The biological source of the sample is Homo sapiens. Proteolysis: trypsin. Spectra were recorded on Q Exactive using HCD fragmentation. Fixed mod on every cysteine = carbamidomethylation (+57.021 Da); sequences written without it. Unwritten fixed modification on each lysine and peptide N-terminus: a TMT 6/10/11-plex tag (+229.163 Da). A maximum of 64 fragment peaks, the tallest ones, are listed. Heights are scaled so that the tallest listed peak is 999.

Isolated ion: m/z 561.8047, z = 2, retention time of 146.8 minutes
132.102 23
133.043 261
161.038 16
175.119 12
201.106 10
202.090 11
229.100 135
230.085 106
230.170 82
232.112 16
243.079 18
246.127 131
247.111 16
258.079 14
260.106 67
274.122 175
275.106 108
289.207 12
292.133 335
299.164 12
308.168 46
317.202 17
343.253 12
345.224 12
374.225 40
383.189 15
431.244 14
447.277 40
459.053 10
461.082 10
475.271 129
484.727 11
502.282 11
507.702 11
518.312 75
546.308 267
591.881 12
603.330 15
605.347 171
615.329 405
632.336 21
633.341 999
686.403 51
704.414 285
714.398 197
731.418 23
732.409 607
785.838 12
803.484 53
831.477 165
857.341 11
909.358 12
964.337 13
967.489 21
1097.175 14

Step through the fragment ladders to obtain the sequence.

A precursor at m/z 561.8047 with charge 2+ means a neutral mass of 1121.595 Da.

b-ion ladder, read starting at the N-terminus, from a single proton (1.007):
b1 317.202: +316.195 = S with the terminal +229.16
b2 374.225: +57.023 = G
b3 475.271: +101.046 = T
b4 546.308: +71.037 = A
b5 633.341: +87.033 = S
b6 732.409: +99.068 = V
b7 831.477: +99.068 = V
Last b -> MH+ - H2O (whole peptide): 273.11 = a gap consistent with C(+57.02) + L/I, or S + W

The steps fix SGTASVV<273.11>, where a mass stands for residues that they leave open.

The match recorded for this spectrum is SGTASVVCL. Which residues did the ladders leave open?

C[+57.0215]L weighs 273.115, for the gap of 273.11.
Calculated mass 1121.595 Da; observed 1121.595 Da.

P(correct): 0.99
Fragment annotation: 132.102 -> y1, 133.043 -> immonium C(cam), 230.170 -> intact tag, 232.112 -> int VC-CO, 260.106 -> int VC, 274.122 -> y2-H2O, 289.207 -> a1, 292.133 -> y2, 317.202 -> b1, 374.225 -> b2, 447.277 -> a3, 475.271 -> b3, 518.312 -> a4, 546.308 -> b4, 605.347 -> a5, 615.329 -> b5-H2O, 633.341 -> b5, 704.414 -> a6, 714.398 -> b6-H2O, 732.409 -> b6, 803.484 -> a7, 831.477 -> b7